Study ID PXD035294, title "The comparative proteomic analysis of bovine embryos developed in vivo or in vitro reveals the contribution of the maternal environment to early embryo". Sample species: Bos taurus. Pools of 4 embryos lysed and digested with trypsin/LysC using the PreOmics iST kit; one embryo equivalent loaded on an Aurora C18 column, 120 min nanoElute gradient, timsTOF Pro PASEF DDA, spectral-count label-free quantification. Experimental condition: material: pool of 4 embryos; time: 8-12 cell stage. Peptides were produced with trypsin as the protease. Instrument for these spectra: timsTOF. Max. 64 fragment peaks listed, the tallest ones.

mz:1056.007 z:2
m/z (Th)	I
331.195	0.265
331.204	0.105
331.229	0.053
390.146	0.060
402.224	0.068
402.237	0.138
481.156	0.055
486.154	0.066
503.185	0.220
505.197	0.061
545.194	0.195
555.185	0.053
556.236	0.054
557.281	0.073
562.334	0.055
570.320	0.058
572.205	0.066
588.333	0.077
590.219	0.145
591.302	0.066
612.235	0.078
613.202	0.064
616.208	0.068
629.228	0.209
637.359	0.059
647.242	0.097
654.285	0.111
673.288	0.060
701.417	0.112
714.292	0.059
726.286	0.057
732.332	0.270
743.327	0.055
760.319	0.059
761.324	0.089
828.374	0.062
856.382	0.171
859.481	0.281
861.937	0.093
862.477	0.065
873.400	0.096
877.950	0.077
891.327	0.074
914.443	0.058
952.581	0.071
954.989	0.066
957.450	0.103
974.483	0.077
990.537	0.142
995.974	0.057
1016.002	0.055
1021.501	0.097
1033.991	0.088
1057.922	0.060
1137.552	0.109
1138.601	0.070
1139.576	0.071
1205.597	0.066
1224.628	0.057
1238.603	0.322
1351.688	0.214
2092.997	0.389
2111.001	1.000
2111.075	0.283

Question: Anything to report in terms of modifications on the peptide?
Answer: Yes, as follows: oxidation on M10.

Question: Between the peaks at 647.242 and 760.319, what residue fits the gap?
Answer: The match is leucine or isoleucine (L/I): gap 113.077, residue mass 113.084.

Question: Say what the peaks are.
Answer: 331.195 = y3 +PSK | 402.237 = y4 +A | 588.333 = y6 +SV | 701.417 = y7 +L | 859.481 = y9 +SA | 990.537 = y10 +M | 1137.552 = y11 +M[Oxidation] | 1238.603 = y12 +T | 1351.688 = y13 +I | 861.937 = y17^2 | 954.989 = y18^2 +W | 503.185 = b4 | 590.219 = b5 +S | 647.242 = b6 +G | 760.319 = b7 +I | 873.400 = b8 +I | 570.320 = y6-18 | 486.154 = b4-17 | 572.205 = b5-18 | 629.228 = b6-18 | 856.382 = b8-17 | 732.332 = a7 | 2111.001 = precursor

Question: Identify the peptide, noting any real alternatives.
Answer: DSWNSGIITM[Oxidation]MSALSVAPSK
Match probability: 0.95
Could also be: none in contention

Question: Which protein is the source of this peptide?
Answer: MICOS complex subunit MIC13 (MICOS13, A0AAA9TCD6), residues 178 to 197.

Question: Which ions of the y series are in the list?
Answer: y3, y4, y6, y7, y9, y10, y11, y12, y13, y17 and y18.

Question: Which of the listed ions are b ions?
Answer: b4, b5, b6, b7 and b8.

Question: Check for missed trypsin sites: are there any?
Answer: Zero.